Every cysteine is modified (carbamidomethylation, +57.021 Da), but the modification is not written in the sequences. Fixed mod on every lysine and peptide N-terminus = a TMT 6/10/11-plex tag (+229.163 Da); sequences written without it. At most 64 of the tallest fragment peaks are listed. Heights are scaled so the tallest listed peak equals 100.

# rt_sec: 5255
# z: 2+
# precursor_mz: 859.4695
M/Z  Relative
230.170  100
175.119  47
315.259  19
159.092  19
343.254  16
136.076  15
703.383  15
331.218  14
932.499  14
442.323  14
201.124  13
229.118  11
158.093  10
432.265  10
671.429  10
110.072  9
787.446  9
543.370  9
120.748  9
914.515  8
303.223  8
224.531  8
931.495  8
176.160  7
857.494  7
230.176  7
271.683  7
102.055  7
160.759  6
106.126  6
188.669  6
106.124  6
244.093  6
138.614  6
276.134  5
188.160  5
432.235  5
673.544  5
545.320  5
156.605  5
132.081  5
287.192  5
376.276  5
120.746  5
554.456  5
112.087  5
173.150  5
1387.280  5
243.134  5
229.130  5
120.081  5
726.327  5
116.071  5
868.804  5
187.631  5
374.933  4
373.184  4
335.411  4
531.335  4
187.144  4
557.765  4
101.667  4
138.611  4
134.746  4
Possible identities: {"TTVGDIDIELWAR": "confident"}
Modifications: only the fixed ones; Molecular formula: C74[13C]4H125N18[15N]O24; Theoretical neutral mass: 1716.9249 Da; Intensity explained: 45%; Backbone bonds with an ion: 8 of 12; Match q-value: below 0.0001; Source protein: Spliceosome-associated protein CWC27 homolog (Dmel\CG10907, Q9VTN7); Organism: Drosophila melanogaster; Precursor neutral mass: 1716.924 Da
Assigned peaks: 102.055 is imm. E, 112.087 is imm. R-NH3, 158.093 is y1-NH3, 159.092 is imm. W, 175.119 is y1, 229.130 is y2-NH3, 230.170 is whole tag, 303.223 is a1, 331.218 is b1, 432.235 is y3, 432.265 is b2, 531.335 is b3, 545.320 is y4, 703.383 is b5, 787.446 is y6, 931.495 is b7

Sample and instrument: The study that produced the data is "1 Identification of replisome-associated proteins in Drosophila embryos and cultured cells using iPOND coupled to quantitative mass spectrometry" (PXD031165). Material from Drosophila melanogaster was analysed. Experimental condition: material: whole embryos; time: 3-5 h after egg laying (post-MZT); extract: iPOND streptavidin pull-down of EdU-labelled nascent chromatin; multiplexed conditions: EdU pulse and thymidine chase replicates. The digestion used trypsin. Ions fragmented via HCD.